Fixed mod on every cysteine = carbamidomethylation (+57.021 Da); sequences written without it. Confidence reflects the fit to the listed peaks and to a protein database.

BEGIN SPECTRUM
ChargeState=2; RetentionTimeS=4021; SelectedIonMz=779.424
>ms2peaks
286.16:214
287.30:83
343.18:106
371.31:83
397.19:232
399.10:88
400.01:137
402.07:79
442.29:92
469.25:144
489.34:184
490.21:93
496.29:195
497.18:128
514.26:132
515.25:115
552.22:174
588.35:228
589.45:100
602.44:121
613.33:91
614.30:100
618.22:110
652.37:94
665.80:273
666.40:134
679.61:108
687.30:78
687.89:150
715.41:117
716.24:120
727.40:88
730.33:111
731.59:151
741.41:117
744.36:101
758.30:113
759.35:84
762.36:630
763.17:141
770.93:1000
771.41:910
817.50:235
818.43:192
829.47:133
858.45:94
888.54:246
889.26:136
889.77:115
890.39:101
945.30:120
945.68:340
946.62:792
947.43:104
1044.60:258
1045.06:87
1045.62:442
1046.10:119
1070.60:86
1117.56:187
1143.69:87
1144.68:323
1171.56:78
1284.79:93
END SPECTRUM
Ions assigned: y6 = 730.33; y7 = 817.50; y8 = 888.54; y9 = 945.68; y10 = 1044.60; y11 = 1143.69; b3 = 286.16; b5 = 514.26; b6 = 613.33; b8 = 741.41; y3-NH3 = 371.31; b4-H2O = 397.19; b5-H2O = 496.29; b7-H2O = 652.37; precursor-NH3²⁺ = 771.41
Candidates, best first:
- EVGEVVGASLNDIKK (prob. 99%)
Chemical formula: C67H116N18O24
Theoretical neutral mass: 1556.8410 Da
Bond coverage: 7 of 14
Source protein: Ubiquitin (AB1Y20_022482, A0AB34JJ48)
Neutral mass: 1556.833 Da

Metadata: Source organism: Prymnesium parvum. Sample conditions: strain: 12B1; material: lyophilized cell pellet; extract: tryptic peptides (urea/SDS lysate). Proteins were digested with trypsin. Measured on Orbitrap Fusion (CID). MS2 resolution: low (0.5 m/z tolerance).